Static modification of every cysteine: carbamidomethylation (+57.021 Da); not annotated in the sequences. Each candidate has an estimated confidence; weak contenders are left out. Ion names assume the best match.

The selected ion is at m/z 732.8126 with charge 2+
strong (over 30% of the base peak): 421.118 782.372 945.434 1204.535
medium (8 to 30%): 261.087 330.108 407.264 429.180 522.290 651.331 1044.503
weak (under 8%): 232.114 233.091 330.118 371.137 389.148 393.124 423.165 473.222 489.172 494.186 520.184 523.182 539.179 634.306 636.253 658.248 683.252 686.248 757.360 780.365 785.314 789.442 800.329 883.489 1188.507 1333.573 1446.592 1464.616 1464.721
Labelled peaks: 407.264 = y(3) +FLK; 522.290 = y(4) +D; 651.331 = y(5) +E; 782.372 = y(6) +M; 945.434 = y(7) +Y; 473.222 = y(7)^2; 1044.503 = y(8) +V; 1204.535 = y(9) +C; 1333.573 = y(10) +E; 261.087 = b(2) +ME; 421.118 = b(3) +C; 520.184 = b(4) +V; 683.252 = b(5) +Y; 634.306 = y(5)-NH3; 233.091 = a(2); 393.124 = a(3); 1464.616 = precursor; 371.137 = internal ECV-H2O; 389.148 = internal ECV; 423.165 = internal CVY; 523.182 = internal MEDF; 539.179 = internal YMED
ID: MECVYMEDFLK (prob. 99%)
Mass error: -1.9 ppm
Intensity explained: 79%
Neutral mass: 1463.611 Da
Order not shown by the fragments: F9-K11

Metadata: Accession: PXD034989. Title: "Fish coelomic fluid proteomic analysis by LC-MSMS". Digested with trypsin. The mass spectrometer was timsTOF Pro.